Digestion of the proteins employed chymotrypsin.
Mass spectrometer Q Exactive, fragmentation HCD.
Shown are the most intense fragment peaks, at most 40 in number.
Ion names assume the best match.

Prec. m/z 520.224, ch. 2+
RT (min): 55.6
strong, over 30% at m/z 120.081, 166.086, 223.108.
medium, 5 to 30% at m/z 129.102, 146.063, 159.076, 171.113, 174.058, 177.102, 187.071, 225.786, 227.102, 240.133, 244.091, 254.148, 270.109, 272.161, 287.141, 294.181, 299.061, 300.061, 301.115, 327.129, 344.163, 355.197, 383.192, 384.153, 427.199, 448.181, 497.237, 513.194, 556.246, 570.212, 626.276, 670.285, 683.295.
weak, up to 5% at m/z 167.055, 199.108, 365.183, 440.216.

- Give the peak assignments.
  y1+ = 166.086, immonium F = 120.081, y2+ = 223.108, a1+ = 146.063, internal-EG = 187.071, internal-EGG = 244.091, b3+ = 344.163, b2+ = 287.141, b1+ = 174.058, internal-LGT-H2O = 254.148, internal-LGT = 272.161, internal-GGEG = 301.115, b4-H2O+ = 427.199, b5-H2O+ = 556.246, internal-GT = 159.076, y5-H2O+ = 448.181, internal-LG = 171.113, b7-H2O+ = 670.285

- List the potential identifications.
  [+42.0106]-MLGTEGGEGF 99%

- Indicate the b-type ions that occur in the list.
  b1, b2 and b3.

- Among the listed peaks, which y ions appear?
  y1 and y2.

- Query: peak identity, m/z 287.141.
  m/z 287.141 = b2+; the first 2 residues (ML), charge 1+.